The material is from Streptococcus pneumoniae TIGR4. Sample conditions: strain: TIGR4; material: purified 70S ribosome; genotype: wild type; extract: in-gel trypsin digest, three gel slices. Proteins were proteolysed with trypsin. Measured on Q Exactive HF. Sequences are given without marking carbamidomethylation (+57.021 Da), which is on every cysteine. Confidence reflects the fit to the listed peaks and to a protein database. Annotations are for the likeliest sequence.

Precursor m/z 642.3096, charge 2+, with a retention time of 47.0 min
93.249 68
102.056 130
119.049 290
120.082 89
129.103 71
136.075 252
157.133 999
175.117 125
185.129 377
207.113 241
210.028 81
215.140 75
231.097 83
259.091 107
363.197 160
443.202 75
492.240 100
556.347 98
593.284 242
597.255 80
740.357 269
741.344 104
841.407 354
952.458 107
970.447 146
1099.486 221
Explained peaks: 157.133 (a2), 185.129 (b2), 841.407 (y7), 740.357 (y6), 593.284 (y5), 1099.486 (y9), 363.197 (y3), 970.447 (y8), 102.056 (imm(E)), 175.117 (y1), 259.091 (int. EE), 492.240 (y4), 120.082 (imm(F)), 231.097 (int. ET)
Candidate: ALEETFTESTR
How sure: almost certain
Molecular formula: C54H86N14O22
Theoretical neutral mass: 1282.6041 Da
Mass error: +0.4 ppm
Intensity explained: 69%
Backbone bonds with an ion: 8 of 10
From protein: Beta-lactam resistance factor (fibA, A0A0H2UNZ9)
Organism: Streptococcus pneumoniae
Order not shown by the fragments: A1-L2, S9-T10